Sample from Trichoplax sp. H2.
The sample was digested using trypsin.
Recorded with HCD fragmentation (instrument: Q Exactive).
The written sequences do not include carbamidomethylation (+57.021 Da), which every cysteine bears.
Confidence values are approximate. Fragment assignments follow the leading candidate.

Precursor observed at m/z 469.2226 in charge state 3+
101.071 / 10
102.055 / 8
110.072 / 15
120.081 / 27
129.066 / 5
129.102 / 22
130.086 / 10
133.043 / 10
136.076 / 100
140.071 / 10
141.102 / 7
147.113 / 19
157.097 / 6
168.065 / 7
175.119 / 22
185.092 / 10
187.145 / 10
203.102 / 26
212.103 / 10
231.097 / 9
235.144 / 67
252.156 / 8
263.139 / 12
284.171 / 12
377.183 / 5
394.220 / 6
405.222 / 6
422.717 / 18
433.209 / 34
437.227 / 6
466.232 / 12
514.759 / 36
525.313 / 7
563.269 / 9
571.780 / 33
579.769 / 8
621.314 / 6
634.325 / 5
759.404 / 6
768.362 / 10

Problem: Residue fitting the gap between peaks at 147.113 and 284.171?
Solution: With a residue mass of 137.059, histidine (H) matches the gap of 137.058.

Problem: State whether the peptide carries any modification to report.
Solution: No modification to report.

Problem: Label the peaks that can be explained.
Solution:
ion	m/z
F immonium	120.08
a2	203.10
y1-H2O	129.10
y1	147.11
H immonium	110.07
y2	284.17
C(cam) immonium	133.04
Q immonium	101.07
y1-NH3	130.09
b2	231.10
E immonium	102.06
y9-NH3 2+	579.77
y4	525.31
y3-H2O	394.22

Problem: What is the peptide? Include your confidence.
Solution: {"TEQCQSFLQHK": "almost certain, 99%"}

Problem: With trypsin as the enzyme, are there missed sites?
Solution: No site was missed.

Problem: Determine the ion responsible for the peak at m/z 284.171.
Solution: At m/z 284.171 the ion is y2, which denotes the last 2 residues (HK), charge 1+.